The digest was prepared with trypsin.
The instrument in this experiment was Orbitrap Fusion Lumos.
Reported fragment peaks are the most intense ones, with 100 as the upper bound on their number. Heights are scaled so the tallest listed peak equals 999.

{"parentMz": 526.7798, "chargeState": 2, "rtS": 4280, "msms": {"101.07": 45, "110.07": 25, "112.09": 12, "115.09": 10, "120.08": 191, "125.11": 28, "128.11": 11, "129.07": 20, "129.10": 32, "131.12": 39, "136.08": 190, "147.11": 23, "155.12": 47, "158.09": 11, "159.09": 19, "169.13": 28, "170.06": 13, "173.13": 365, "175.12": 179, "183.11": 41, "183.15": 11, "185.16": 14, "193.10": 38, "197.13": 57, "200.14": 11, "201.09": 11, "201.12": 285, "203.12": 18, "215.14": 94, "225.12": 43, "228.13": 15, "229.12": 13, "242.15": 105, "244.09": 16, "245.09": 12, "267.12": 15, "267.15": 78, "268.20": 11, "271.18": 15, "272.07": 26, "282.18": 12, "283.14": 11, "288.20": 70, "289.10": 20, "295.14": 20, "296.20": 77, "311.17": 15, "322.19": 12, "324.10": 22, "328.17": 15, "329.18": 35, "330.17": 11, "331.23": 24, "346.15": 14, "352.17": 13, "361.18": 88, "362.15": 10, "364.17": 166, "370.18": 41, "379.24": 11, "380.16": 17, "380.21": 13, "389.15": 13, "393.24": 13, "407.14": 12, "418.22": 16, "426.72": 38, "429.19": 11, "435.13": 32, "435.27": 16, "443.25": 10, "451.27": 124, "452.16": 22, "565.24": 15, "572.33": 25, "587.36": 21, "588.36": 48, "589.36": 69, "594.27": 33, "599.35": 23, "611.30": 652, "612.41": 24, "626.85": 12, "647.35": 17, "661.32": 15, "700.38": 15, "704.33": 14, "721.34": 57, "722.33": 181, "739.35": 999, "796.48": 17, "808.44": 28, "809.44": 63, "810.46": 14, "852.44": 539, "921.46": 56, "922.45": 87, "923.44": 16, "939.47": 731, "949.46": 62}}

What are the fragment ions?
101.07 (immonium Q) | 112.09 (immonium R-NH3) | 136.08 (immonium Y) | 158.09 (y1-NH3) | 173.13 (a2) | 175.12 (y1) | 183.11 (b2-H2O) | 201.12 (b2) | 242.15 (int(IQ)) | 271.18 (y2-NH3) | 288.20 (y2) | 289.10 (int(QC[Carbamidomethyl])) | 296.20 (b3-H2O) | 311.17 (int(SIQ-H2O)) | 324.10 (int(C[Carbamidomethyl]Y)) | 329.18 (int(SIQ)) | 370.18 (y5²⁺) | 426.72 (y6²⁺) | 451.27 (y3) | 452.16 (int(QC[Carbamidomethyl]Y)) | 594.27 (y4-NH3) | 611.30 (y4) | 722.33 (y5-NH3) | 739.35 (y5) | 852.44 (y6) | 921.46 (y7-H2O) | 922.45 (y7-NH3) | 939.47 (y7)

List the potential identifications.
1. LSIQC[Carbamidomethyl]YLR [99%]

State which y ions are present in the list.
y1, y2, y3, y4, y5, y6 and y7.

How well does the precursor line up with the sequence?
The deviation from the calculated m/z of 526.7815 is -3.2 ppm.

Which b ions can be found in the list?
b2.

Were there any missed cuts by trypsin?
Zero missed sites.